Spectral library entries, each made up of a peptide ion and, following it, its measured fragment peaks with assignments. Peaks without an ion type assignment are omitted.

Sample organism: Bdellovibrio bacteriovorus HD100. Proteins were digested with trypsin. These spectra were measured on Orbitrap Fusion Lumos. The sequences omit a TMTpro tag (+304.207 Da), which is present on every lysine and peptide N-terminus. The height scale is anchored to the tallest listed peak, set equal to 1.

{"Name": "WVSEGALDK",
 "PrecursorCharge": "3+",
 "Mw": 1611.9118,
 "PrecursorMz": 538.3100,
 "peaks": [[201.123, 0.04, "internal-LD-28"], [217.082, 0.06, "internal-SE"], [229.117, 0.05, "internal-LD"], [256.092, 0.03, "internal-SEG-18"], [274.103, 0.07, "internal-SEG"], [305.214, 0.13, "cleaved tag"], [451.319, 0.66, "y1"], [463.297, 0.09, "a1"], [491.293, 0.41, "b1"], [548.334, 0.05, "y2-18"], [566.346, 1.00, "y2"], [590.361, 0.39, "b2"], [659.383, 0.15, "b3-18"], [677.393, 0.19, "b3"], [679.430, 0.22, "y3"], [750.466, 0.02, "y4"], [778.440, 0.03, "a4"], [788.426, 0.03, "b4-18"], [806.436, 0.10, "b4"], [835.461, 0.01, "a5"], [863.455, 0.40, "b5"], [906.498, 0.08, "a6"], [916.485, 0.02, "b6-18"], [934.494, 0.24, "b6"]]}
Match confidence: almost certain, 99%

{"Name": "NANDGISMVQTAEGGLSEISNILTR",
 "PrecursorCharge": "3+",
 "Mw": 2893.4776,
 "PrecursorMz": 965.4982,
 "peaks": [[175.119, 0.20, "y1"], [389.249, 0.20, "y3"], [419.255, 0.19, "b1"], [703.410, 0.69, "y6"], [719.365, 0.51, "b4"], [776.385, 0.79, "b5"], [816.491, 0.21, "y7"], [861.479, 0.24, "a6"], [889.470, 0.72, "b6"], [945.533, 0.30, "y8"], [958.494, 0.59, "b7-18"], [976.501, 0.50, "b7"], [1032.570, 1.00, "y9"], [1089.534, 0.30, "b8-18"], [1107.545, 0.54, "b8"], [1202.677, 0.37, "y11"], [1206.611, 0.62, "b9"], [1259.692, 0.66, "y12"], [1388.738, 0.49, "y13"], [1459.789, 0.21, "y14"], [1560.819, 0.24, "y15"]]}
Match confidence: almost certain, 99%